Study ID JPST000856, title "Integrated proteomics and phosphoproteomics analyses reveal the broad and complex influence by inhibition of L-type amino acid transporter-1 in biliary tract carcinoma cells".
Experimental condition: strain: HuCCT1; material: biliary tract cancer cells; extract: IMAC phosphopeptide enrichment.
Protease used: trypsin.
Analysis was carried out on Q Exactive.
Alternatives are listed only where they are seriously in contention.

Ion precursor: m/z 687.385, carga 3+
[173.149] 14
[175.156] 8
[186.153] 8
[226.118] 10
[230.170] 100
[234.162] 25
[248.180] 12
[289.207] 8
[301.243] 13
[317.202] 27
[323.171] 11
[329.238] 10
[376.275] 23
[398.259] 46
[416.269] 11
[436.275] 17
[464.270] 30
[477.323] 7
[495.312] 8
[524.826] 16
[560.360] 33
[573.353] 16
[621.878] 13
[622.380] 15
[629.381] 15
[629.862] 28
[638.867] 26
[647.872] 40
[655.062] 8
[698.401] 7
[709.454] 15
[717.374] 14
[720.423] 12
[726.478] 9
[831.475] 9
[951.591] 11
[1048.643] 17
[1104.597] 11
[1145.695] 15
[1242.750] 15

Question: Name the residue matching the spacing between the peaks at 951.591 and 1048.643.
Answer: A residue mass of 97.053, that of proline (P), matches the observed gap of 97.052.

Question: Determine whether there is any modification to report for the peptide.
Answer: Yes, it carries a TMT 6/10/11-plex tag on the N-terminus, phosphorylation on S2 and a TMT 6/10/11-plex tag on K14.

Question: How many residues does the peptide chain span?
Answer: Number of residues: 14.

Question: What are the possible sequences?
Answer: [TMT6plex]-VS[Phospho]PPQPPPPQPPRK[TMT6plex]
Assignment confidence: confident, 99%
Other contenders: none in contention

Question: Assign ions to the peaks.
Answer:
cleaved tag: 230.17
b2-H3PO4: 398.26
y1: 376.28
y7: 1048.64
y7 2+: 524.83
y8 2+: 573.35
y8: 1145.70
y4-NH3: 709.45
y9 2+ 13C: 622.38
y9: 1242.75
a1: 301.24
y9 2+: 621.88
b5-H3PO4: 720.42
internal-PPQ: 323.17
y6: 951.59
b1: 329.24
y4: 726.48
b3-H3PO4: 495.31

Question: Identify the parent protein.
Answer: Isoform 5 of Splicing factor 1 (SF1, Q15637-5), residues 111 to 124.

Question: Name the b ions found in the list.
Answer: b1.

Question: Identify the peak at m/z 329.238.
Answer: At m/z 329.238 the ion is b1, which denotes the first residue (V), charge 1+.